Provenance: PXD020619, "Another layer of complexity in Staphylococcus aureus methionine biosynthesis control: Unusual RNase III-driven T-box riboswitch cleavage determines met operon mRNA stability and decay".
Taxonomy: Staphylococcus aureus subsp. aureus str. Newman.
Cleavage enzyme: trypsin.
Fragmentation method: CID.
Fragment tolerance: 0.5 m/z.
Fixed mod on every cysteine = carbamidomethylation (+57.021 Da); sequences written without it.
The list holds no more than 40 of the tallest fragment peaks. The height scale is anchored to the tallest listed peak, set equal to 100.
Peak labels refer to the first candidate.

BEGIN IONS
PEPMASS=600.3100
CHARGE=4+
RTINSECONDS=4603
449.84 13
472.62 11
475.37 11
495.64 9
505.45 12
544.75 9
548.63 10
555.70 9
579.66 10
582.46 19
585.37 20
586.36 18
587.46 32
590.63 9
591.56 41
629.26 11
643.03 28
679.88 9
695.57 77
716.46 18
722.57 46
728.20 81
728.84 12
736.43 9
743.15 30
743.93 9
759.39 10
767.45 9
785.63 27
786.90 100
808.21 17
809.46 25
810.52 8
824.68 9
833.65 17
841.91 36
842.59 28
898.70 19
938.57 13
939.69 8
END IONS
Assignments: {"475.37": "y4", "716.46": "y6", "695.57": "y12(2+)", "759.39": "y13(2+)", "728.20": "y18(3+)", "767.45": "b6", "505.45": "b8(2+)", "785.63": "b13(2+)", "841.91": "b14(2+)", "898.70": "b15(2+)"}
Sequences that fit:
- SEWHINNQSTKPFLIQQAEK 99%
PTMs: none; Molecular formula: C107H164N30O33; Explained intensity: 34%; Bond coverage: 8 of 19; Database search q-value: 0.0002; Protein match: Uncharacterized protein (NWMN_0762, A0A0H3KBM1); Residues: 2-21; Stretches of unproven order: S1-E2, W3-N6, S9-F13, Q17-K20